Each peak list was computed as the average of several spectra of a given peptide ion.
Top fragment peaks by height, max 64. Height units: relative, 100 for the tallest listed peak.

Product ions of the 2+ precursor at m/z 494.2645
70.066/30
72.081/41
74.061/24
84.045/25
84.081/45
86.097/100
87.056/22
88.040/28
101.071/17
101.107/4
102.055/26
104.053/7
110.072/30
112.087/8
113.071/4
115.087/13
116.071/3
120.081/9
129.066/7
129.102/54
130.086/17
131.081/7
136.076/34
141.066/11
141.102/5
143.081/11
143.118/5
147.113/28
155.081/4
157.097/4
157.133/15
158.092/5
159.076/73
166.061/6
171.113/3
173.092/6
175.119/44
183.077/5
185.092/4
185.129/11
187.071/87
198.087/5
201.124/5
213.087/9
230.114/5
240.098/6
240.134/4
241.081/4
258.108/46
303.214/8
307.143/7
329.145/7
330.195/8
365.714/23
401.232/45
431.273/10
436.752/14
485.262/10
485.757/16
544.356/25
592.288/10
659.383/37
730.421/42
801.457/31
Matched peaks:
  84.05 imm Q-NH3
  84.08 imm K-NH3
  86.10 imm L/I
  88.04 a1
  101.07 imm Q
  101.11 imm K
  112.09 imm R-NH3
  115.09 internal AA-CO
  143.08 internal AA
  158.09 y1-NH3
  159.08 a2
  175.12 y1
  187.07 b2
  230.11 a3
  240.10 b3-H2O
  258.11 b3
  303.21 y2
  329.15 b4
  330.20 y5^2+
  365.71 y6^2+
  401.23 y7^2+
  431.27 y3
  436.75 y8^2+
  485.26 precursor-H2O^2+
  544.36 y4
  659.38 y5
  730.42 y6
  801.46 y7
Best match: DAAADLQKR (firm, 99%)
Mods: none | Molecular formula: C40H70N14O15 | From protein: Probable pyruvate-flavodoxin oxidoreductase (ydbK, P52647) | Position in protein: 1149-1157 | Protein's organism: Escherichia coli

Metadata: Sample origin: Escherichia coli. The technique used to fragment the peptides was HCD.